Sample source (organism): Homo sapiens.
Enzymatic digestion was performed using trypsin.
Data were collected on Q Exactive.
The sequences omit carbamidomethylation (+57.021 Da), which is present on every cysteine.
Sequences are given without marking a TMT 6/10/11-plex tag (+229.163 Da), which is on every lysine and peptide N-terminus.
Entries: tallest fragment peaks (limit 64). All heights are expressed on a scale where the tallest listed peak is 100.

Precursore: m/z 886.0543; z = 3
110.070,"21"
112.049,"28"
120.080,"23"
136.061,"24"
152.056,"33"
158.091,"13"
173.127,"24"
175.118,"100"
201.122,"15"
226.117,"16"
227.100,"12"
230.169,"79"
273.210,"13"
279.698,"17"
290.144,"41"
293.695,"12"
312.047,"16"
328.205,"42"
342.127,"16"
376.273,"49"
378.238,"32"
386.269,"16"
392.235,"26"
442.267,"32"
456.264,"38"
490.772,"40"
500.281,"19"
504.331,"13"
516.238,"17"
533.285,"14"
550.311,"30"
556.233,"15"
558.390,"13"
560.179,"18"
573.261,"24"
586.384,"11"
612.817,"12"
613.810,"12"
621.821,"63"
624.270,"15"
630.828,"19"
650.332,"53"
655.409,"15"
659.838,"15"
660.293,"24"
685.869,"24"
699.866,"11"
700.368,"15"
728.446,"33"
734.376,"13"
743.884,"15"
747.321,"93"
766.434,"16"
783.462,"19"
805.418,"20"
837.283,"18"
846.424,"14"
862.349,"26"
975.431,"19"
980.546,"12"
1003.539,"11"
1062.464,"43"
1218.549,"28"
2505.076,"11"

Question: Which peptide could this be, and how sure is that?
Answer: RTVS(+79.97)QQS(+79.97)FDGVSLDSSGPEDR
Estimated confidence: 95%

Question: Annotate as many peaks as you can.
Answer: 175.118 (y1) | 290.144 (y2) | 516.238 (y4) | 573.261 (y5) | 660.293 (y6) | 747.321 (y7) | 862.349 (y8) | 975.431 (y9) | 1062.464 (y10) | 1218.549 (y12) | 386.269 (b1) | 586.384 (b3) | 293.695 (b3++) | 158.091 (y1-NH3) | 556.233 (y5-NH3) | 655.409 (b4-H3PO4) | 328.205 (b4-H3PO4++) | 783.462 (b5-H3PO4) | 392.235 (b5-H3PO4++) | 456.264 (b6-H3PO4++) | 558.390 (a3) | 173.127 (int(TV-CO)) | 201.122 (int(TV)) | 227.100 (int(PE)) | 342.127 (int(PED)) | 120.080 (imm(F)) | 230.169 (intact tag)